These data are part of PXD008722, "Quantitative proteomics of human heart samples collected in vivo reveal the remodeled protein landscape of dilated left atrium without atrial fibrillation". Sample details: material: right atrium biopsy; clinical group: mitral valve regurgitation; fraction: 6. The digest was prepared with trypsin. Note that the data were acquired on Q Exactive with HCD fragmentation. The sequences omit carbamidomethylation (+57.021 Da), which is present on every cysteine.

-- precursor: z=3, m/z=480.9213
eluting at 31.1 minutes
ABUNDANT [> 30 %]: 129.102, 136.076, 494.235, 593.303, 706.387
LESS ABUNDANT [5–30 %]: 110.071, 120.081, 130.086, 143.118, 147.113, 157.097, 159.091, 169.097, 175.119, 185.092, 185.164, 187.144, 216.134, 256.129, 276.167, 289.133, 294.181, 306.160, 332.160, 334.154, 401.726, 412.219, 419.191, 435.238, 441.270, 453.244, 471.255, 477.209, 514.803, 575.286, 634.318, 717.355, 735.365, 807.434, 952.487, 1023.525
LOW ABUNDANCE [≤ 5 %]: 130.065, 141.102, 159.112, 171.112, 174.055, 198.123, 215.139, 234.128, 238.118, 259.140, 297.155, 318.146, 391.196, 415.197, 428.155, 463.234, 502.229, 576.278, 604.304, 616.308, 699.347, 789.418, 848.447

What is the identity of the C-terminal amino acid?
Arginine, i.e. R.

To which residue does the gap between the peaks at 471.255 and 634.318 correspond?
The residue matching the gap of 163.063 is tyrosine (Y), residue mass 163.063.

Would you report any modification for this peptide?
Yep: dioxidation on W10.

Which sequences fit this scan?
  SKSPAYTLVW[Dioxidation]TR [high, 90%]

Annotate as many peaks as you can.
y4 = 593.303, imm Y = 136.076, y3 = 494.235, y5 = 706.387, y3-NH3 = 477.209, y6 = 807.434, y1 = 175.119, b2 = 216.134, b7-H2O = 717.355, int. TL-CO = 187.144, b5 = 471.255, y2 = 276.167, b7 = 735.365, b6 = 634.318, int. SPA = 256.129, y7-H2O = 952.487, int. SP-CO = 157.097, int. SP = 185.092, y8-H2O = 1023.525, int. PA = 169.097, int. VW[Dioxidation]T = 419.191, int. PAY = 332.160, b5-H2O = 453.244, imm W = 159.091, int. SPA-H2O = 238.118, int. TL = 215.139, b2-H2O = 198.123, b8 = 848.447, y10-H2O(2+) = 604.304, y4(2+) = 297.155, b6-H2O = 616.308, y2-NH3 = 259.140, y6-H2O = 789.418, y4-NH3 = 576.278, int. PA-CO = 141.102, int. VW[Dioxidation] = 318.146

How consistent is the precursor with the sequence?
The calculated m/z is 480.9209, so the error is +0.8 ppm.